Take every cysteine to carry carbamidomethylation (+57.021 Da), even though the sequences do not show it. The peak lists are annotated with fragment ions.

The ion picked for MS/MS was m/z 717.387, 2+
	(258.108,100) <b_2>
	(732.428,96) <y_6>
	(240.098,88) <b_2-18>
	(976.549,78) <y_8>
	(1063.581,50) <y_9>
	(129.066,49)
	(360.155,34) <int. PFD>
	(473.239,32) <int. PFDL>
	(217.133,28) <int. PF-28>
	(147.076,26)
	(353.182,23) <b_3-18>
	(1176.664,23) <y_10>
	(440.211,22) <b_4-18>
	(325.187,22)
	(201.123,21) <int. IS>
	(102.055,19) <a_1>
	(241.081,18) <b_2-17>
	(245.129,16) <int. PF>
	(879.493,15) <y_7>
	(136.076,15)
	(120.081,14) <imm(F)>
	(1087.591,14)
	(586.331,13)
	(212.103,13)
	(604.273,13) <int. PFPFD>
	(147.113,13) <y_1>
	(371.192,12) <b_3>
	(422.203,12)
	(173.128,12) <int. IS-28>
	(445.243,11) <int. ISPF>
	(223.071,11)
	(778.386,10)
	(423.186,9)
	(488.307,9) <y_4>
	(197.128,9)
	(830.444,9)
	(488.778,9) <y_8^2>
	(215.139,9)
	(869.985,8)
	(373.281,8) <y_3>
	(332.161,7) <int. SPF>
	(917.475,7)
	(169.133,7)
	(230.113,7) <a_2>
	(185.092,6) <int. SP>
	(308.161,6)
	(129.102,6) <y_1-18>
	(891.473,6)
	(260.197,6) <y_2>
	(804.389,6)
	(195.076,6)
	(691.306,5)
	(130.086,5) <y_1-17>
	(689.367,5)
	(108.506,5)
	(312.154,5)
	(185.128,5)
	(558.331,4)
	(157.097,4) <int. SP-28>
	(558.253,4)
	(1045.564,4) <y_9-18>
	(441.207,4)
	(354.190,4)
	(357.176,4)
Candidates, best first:
* EQISPFPFDLIK (very high, 99%)
Mods: none; Molecular formula: C69H104N14O19; Theoretical neutral mass: 1432.7602 Da; Explained intensity: 72%; Bonds covered: 9 of 11; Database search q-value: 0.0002; From protein: 2-oxoglutarate dehydrogenase-like, mitochondrial (OGDHL, Q9ULD0); Position in protein: 917-928; Observed mass: 1432.759 Da; Residues whose order the peaks leave open: E1-Q2, P7-F8

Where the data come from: The origin of the sample is Homo sapiens. The enzyme used for digestion was trypsin. Fragmentation used: HCD.